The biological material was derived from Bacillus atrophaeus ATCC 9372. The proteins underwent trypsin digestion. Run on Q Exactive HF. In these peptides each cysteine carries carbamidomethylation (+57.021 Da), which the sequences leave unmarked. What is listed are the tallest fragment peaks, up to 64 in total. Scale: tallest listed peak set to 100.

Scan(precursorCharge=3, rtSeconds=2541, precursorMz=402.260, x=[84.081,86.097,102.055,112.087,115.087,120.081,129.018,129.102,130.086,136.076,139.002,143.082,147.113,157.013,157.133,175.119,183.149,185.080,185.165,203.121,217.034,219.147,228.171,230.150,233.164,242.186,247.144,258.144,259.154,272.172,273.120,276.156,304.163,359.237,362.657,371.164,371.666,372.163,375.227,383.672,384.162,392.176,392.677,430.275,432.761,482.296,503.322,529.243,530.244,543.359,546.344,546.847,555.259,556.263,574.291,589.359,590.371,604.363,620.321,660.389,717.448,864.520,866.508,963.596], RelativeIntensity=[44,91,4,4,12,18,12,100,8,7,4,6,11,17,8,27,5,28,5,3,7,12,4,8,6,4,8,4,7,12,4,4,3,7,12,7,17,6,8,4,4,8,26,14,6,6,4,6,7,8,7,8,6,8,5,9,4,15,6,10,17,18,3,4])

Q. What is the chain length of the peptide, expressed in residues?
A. Length: 10 residues.

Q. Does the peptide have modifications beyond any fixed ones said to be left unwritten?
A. Negative.

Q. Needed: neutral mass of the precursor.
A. Mass (neutral) 1203.758 Da, computed as (m/z − 1.00728) × 3.

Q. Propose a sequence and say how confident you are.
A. IKVFITKVEK
Posterior probability: 99%

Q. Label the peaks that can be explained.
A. 147.113 is y1 +K, 276.156 is y2 +E, 375.227 is y3 +V, 503.322 is y4 +K, 604.363 is y5 +T, 717.448 is y6 +I, 864.520 is y7 +F, 432.761 is y7²⁺, 963.596 is y8 +V, 482.296 is y8²⁺, 546.344 is y9²⁺ +K, 242.186 is b2 +IK, 129.102 is y1-H2O, 130.086 is y1-NH3, 258.144 is y2-H2O, 84.081 is immonium K-NH3, 86.097 is immonium L/I, 102.055 is immonium E, 120.081 is immonium F, 546.847 is y9²⁺+i